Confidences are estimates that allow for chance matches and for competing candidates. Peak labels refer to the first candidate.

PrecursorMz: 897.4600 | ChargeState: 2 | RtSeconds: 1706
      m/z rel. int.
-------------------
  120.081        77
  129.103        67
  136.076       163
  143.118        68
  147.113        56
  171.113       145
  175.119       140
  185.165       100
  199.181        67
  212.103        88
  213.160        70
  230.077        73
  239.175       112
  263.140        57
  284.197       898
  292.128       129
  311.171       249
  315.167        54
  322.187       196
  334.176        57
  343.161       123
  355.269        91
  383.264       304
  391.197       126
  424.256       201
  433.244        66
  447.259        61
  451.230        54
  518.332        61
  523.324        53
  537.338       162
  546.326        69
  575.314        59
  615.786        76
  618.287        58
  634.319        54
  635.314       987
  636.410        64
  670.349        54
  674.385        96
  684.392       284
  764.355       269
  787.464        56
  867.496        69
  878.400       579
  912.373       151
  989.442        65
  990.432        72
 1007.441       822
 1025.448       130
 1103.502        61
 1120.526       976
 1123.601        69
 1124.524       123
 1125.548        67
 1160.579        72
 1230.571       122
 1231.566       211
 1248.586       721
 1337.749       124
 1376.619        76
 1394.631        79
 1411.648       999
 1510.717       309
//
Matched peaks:
175.119 y1
322.187 y2
451.230 y3
635.314 y5
764.355 y6
878.400 y7
1007.441 y8
1120.526 y9
1248.586 y10
1411.648 y11
1510.717 y12
171.113 b2
284.197 b3
383.264 b4
546.326 b5
674.385 b6
787.464 b7
618.287 y5-NH3
1103.502 y9-NH3
1230.571 y10-H2O
1231.566 y10-NH3
615.786 y10-H2O++
1394.631 y11-NH3
143.118 a2
355.269 a4
518.332 a5
185.165 internal-IV-CO
213.160 internal-IV
263.140 internal-VY
292.128 internal-YQ
391.197 internal-VYQ
120.081 immonium F
136.076 immonium Y
Likeliest peptide: GLIVYQLENQ(+0.98)PSEFR
P(correct): 98%
Elemental formula: C81H124N20O26
Calculated mass: 1792.8996 Da
Species: Homo sapiens
Observed mass: 1792.905 Da

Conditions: Species of origin: Homo sapiens. Sample conditions: run type: fraction series; strain: HEK293; material: cells; fraction: 09. The proteins had been digested by trypsin. The method of fragmentation was HCD.